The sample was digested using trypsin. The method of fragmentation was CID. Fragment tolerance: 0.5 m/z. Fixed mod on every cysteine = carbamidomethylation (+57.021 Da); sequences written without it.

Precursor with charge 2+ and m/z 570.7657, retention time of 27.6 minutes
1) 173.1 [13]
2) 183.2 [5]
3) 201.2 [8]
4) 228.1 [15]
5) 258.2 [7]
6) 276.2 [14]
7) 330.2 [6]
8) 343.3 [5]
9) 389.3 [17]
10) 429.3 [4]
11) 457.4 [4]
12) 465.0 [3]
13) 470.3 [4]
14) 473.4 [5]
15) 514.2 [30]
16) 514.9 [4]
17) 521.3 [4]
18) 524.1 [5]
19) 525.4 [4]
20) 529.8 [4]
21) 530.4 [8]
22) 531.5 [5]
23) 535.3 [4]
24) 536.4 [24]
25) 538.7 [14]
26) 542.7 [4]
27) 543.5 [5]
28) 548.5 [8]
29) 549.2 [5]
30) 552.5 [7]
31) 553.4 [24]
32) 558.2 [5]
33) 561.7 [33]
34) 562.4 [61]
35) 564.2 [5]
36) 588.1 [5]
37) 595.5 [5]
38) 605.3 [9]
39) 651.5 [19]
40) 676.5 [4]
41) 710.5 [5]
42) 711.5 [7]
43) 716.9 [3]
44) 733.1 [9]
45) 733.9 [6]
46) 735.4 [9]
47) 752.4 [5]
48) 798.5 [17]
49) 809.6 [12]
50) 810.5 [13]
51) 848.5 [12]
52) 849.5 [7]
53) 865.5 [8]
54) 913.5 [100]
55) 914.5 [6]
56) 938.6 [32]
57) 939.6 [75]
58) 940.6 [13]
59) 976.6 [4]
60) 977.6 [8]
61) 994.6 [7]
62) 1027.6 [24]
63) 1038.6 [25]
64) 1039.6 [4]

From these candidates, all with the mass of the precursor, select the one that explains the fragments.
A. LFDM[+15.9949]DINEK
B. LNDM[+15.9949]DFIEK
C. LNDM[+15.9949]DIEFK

Choose B, LNDM[+15.9949]DFIEK.

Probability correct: 99%
Peak identities:
b(2)	228.1
y(2)-H2O	258.2
y(2)	276.2
b(3)	343.3
y(3)	389.3
y(7)^2+	457.4
b(4)-NH3	473.4
y(8)^2+	514.2
y(4)	536.4
precursor-H2O^2+	561.7
b(5)	605.3
y(5)	651.5
b(6)-NH3	735.4
b(6)	752.4
y(6)	798.5
b(7)-NH3	848.5
b(7)-NH3 M+1	849.5
b(7)	865.5
y(7)	913.5
y(7) M+1	914.5
b(8)-H2O	976.6
b(8)-NH3	977.6
b(8)	994.6
y(8)	1027.6